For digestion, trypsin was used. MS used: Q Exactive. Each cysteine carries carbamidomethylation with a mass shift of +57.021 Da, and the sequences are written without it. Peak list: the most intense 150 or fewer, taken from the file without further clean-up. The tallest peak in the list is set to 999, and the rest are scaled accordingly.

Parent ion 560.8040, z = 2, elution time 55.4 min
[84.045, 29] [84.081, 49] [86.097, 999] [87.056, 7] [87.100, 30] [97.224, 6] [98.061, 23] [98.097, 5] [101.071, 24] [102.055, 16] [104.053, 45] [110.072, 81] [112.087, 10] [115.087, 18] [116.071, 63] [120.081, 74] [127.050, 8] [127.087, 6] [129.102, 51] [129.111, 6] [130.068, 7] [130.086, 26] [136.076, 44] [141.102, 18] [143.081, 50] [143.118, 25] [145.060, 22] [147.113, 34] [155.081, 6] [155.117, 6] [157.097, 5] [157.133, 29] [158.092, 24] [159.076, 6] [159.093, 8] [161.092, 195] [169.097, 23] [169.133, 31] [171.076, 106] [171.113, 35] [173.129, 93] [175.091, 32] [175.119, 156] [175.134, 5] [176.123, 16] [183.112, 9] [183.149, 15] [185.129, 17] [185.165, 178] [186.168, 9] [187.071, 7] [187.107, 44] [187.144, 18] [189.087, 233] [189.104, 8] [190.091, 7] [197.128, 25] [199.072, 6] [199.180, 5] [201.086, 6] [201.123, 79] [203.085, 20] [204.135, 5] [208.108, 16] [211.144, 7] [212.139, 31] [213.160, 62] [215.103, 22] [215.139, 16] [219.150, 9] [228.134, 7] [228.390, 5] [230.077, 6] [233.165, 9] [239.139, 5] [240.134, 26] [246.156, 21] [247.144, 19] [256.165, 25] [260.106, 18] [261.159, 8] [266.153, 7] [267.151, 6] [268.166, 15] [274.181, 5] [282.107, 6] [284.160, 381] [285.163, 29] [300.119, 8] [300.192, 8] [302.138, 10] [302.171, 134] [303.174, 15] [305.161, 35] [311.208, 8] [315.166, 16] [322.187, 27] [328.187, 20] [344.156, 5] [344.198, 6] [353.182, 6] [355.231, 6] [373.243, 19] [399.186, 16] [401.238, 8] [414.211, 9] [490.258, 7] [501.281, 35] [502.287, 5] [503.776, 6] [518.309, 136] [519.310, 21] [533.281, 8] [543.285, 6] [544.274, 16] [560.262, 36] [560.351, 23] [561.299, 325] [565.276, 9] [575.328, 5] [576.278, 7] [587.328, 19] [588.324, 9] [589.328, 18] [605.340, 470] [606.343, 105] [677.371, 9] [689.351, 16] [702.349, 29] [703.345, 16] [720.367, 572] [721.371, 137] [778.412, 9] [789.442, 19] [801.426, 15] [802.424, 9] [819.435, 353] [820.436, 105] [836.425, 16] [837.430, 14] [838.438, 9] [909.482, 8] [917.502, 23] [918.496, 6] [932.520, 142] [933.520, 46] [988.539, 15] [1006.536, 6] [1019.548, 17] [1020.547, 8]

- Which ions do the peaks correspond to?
  y1 +R 175.12
y2 +F 322.19
y4 +PV 518.31
y5 +S 605.34
y6 +D 720.37
y7 +V 819.44
y8 +L 932.52
y9 +S 1019.55
b2 +TS 189.09
b3 +L 302.17
b4 +V 401.24
y1-NH3 158.09
y2-NH3 305.16
y4-NH3 501.28
y5-H2O 587.33
y7-H2O 801.43
b2-H2O 171.08
b3-H2O 284.16
a2 161.09
a4 373.24
int PV-CO 169.13
int SL-CO 173.13
int SL-H2O 183.11
int LV-CO 185.17
int VD-CO 187.11
int PV 197.13
int SL 201.12
int LV 213.16
int VD 215.10
int VF-CO 219.15
int VF 247.14
int DSP-H2O 282.11
int DSP 300.12
int SLV 300.19
int LVD 328.19
int PVF 344.20
int VDSP 399.19
immonium L/I 86.10
immonium R-NH3 112.09
immonium F 120.08
immonium L/I iso1 87.10
y1 iso1 176.12
int LV-CO iso1 186.17
b2 iso1 190.09
b3-H2O iso1 285.16
b3 iso1 303.17
y4-NH3 iso1 502.29
y4 iso1 519.31
y5 iso1 606.34
y6 iso1 721.37
y7-H2O iso1 802.42
y7 iso1 820.44
y8 iso1 933.52
y9 iso1 1020.55

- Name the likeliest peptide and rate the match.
  TSLVDSPVFR
Reliability: very high
Other possibilities: n/a

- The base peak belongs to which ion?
  The peak at m/z 86.097 comes from immonium L/I, that is, the immonium ion of leucine or isoleucine.

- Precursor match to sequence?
  Calculated m/z 560.8035 implies an error of +0.9 ppm.

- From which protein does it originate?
  Hydroxylase (MXAN_0950, Q1DDR2), residues 268 to 277.